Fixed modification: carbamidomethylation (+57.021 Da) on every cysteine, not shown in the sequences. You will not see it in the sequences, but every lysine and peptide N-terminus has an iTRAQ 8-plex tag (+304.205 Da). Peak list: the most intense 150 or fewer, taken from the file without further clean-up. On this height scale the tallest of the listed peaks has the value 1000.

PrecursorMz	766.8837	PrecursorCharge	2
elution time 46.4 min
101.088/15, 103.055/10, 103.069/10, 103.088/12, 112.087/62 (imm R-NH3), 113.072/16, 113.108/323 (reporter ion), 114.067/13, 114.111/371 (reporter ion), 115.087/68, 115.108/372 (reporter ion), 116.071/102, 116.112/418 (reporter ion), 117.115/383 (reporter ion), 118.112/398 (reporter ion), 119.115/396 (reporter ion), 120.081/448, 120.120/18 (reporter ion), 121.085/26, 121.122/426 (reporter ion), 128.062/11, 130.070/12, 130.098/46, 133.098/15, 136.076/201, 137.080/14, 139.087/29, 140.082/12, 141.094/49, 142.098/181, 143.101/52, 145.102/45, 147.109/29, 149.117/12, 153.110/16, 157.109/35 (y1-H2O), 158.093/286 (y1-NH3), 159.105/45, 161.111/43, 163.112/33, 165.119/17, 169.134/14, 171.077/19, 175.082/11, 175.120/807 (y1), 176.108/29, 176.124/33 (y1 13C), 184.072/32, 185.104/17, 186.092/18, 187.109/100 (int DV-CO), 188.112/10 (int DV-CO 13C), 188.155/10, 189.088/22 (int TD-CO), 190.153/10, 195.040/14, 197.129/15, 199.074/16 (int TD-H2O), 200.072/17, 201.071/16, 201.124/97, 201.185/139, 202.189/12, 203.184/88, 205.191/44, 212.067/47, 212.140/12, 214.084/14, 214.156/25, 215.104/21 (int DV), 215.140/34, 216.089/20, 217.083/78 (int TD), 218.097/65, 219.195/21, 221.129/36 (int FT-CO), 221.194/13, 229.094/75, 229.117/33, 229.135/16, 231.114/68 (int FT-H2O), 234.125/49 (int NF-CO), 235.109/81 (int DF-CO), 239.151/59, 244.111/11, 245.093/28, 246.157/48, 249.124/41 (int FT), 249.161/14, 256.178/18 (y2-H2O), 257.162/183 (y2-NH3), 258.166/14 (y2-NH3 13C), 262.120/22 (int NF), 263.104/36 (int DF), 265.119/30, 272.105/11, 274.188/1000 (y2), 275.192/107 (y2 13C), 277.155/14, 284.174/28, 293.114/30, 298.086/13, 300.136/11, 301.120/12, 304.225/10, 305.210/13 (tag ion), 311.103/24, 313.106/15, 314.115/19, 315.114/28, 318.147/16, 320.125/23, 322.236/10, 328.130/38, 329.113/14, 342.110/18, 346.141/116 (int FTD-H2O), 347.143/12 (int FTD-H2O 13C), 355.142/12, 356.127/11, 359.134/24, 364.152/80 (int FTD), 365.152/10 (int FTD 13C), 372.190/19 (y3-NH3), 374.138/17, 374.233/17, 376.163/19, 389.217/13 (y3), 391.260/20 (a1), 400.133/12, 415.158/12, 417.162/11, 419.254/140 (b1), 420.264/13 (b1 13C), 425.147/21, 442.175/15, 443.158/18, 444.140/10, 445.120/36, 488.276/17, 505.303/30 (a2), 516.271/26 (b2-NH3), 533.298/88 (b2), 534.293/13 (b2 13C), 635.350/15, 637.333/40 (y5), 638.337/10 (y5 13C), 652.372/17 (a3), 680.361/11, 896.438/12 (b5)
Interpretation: NNFTDFTDVR [99%]
Mods: only the fixed ones; Chemical formula: C60[13C]7H101N18[15N]O22; Calculated monoisotopic mass: 1531.7574 Da; Mass error: -3.0 ppm; Share of listed intensity explained: 67%; Bond coverage: 6 of 9

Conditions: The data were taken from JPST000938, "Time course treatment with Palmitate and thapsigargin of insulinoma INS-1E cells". The material is from Rattus rattus. Sample details: material: INS-1E insulinoma cells; strain: INS-1E. The proteins underwent trypsin digestion. The spectra come from LTQ Orbitrap Velos, and fragmentation was by HCD.